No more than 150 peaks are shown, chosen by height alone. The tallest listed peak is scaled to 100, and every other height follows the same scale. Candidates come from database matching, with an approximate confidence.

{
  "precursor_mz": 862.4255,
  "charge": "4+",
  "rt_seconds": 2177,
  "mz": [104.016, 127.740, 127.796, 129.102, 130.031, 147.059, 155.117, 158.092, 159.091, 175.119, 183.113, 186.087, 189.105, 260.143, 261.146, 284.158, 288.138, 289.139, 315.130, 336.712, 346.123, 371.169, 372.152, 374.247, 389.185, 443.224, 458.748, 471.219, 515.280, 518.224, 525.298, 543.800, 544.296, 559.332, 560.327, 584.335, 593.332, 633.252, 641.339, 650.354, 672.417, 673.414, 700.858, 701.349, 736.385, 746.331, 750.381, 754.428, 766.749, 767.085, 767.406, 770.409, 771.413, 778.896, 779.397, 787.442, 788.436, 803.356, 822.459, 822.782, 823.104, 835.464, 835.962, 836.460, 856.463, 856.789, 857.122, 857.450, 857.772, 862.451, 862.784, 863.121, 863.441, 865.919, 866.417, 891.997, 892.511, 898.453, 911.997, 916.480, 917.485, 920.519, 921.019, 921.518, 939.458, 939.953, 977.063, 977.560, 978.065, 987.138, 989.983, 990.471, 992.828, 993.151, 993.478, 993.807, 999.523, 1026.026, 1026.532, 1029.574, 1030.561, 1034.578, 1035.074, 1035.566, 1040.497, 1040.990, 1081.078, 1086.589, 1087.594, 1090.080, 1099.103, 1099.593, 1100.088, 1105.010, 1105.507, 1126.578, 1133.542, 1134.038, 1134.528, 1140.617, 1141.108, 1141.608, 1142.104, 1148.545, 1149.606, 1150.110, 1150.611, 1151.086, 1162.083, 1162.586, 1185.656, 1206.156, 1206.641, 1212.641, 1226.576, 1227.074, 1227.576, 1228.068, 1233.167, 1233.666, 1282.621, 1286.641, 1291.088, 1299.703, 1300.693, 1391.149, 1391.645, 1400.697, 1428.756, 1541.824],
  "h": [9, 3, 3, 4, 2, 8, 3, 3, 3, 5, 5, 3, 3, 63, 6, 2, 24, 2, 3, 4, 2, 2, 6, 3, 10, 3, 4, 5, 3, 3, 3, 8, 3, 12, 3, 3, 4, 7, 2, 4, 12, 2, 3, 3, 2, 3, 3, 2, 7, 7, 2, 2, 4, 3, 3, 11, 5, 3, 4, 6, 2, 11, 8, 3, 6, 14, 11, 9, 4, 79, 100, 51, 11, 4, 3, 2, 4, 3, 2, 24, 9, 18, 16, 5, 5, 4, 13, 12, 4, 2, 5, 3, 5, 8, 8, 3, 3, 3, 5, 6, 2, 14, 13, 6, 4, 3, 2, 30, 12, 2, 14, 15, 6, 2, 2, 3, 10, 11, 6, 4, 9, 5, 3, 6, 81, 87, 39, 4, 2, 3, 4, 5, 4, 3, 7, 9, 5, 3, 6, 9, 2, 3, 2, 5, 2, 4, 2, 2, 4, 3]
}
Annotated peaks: 175.12 y1 +R, 1148.55 y10, 865.92 y15++, 939.46 y16++ +F, 989.98 y17++ +T, 1040.50 y18++ +T, 1105.01 y19++ +E, 1133.54 y20++ +G, 1226.58 y21++ +W, 992.83 y26+++, 186.09 b2 +NA, 315.13 b3 +E, 372.15 b4 +G, 471.22 b5 +V, 158.09 a2, 443.22 a5, 159.09 imm W, 866.42 y15++ iso1, 939.95 y16++ iso1, 1105.51 y19++ iso1, 1134.04 y20++ iso1, 1227.07 y21++ iso1, 1227.58 y21++ iso2, 1228.07 y21++ iso3
Peptide: NAEGVPVSLQWGETTFGIQFHPEVTHSHEGR
Chance of being right: 90%
Formula: C153H224N44O48 | Cleavages seen: 13 of 30 | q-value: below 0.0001 | From protein: GMP synthase (glutamine-hydrolyzing) (Amuc_0738, B2UQ39) | Location: 147-177 | Taxon: Akkermansia muciniphila | Neutral mass: 3445.673 Da | Residues whose order the peaks leave open: N1-A2, P6-Q10, G17-H21, P22-G30

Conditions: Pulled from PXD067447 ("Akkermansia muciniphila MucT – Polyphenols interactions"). Derived from Akkermansia muciniphila ATCC BAA-835. Recorded for this sample: strain: MucT (ATCC BAA-835); material: cells; medium: basal medium; treatment: vehicle control; time: 21 h. The proteins had been digested by trypsin. MS2 spectra: HCD, acquired on Orbitrap Exploris 480.